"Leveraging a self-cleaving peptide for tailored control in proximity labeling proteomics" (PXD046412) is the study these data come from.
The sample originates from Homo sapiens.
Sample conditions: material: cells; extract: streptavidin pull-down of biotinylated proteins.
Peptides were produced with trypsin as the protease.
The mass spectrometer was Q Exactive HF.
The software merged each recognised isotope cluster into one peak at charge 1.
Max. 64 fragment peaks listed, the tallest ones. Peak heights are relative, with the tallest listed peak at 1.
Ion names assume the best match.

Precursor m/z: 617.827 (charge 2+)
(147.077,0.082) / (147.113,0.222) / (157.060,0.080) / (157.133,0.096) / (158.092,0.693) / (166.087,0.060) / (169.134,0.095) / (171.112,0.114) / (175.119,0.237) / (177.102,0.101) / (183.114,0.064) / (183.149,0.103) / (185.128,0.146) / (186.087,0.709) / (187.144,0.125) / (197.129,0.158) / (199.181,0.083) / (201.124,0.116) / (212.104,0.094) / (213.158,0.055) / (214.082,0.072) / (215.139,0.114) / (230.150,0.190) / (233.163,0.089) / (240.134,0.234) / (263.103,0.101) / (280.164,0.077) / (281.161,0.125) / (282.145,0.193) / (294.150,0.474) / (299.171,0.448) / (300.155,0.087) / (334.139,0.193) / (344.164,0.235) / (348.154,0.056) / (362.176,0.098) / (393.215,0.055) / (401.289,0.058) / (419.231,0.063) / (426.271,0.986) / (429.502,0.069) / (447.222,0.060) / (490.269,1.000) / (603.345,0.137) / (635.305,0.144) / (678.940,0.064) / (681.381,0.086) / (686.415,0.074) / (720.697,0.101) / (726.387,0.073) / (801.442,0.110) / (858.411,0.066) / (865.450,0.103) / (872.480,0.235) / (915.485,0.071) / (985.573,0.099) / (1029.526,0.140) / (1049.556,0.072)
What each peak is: y1 (147.113) | internal AL-CO (157.133) | a2 (158.092) | internal PV-CO (169.134) | internal AL (185.128) | b2 (186.087) | internal PV (197.129) | y2-CH4SO (230.150) | internal DF (263.103) | b3-H2O (281.161) | b3-NH3 (282.145) | y2 (294.150) | b3 (299.171) | internal LAD (300.155) | internal ADF (334.139) | internal PVM(+15.99) (344.164) | y3 (393.215) | y4-CH4SO (426.271) | internal LADF (447.222) | y4 (490.269) | y7 (865.450) | y9-CH4SO (985.573)
Call: NALADFLPVM(+15.99)K (confident)
Share of listed intensity explained: 64%; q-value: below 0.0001; Protein match: Mediator of RNA polymerase II transcription subunit 23 (MED23, Q9ULK4); Location: 387-397; Protein's organism: Homo sapiens; Order not shown by the fragments: N1-A2, D5-L7